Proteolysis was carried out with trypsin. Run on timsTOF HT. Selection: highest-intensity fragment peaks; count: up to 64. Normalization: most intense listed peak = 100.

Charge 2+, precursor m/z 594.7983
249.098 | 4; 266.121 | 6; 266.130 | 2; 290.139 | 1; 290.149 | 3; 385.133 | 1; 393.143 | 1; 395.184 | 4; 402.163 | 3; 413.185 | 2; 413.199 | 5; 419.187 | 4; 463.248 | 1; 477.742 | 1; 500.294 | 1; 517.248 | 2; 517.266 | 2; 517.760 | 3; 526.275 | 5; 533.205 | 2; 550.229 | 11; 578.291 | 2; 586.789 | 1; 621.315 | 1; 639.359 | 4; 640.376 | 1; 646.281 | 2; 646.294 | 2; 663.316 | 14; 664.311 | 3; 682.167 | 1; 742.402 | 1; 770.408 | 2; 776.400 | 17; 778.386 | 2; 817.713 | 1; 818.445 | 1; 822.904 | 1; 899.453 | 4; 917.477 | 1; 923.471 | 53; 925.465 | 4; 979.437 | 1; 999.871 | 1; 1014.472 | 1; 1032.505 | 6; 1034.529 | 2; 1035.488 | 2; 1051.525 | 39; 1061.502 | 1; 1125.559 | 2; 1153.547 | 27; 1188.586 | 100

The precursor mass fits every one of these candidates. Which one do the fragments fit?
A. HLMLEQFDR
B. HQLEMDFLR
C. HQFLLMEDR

Answer: C

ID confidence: 99%
Peak identities:
249.098: b2-NH3
266.121: b2
290.149: y2
395.184: b3-H2O
402.163: y3-NH3
413.199: b3
419.187: y3
517.266: y8-H2O²⁺
517.760: y8-NH3²⁺
526.275: b4
533.205: y4-NH3
550.229: y4
639.359: b5
646.281: y5-NH3
663.316: y5
770.408: b6
776.400: y6
899.453: b7
923.471: y7
1014.472: b8
1051.525: y8
1188.586: prec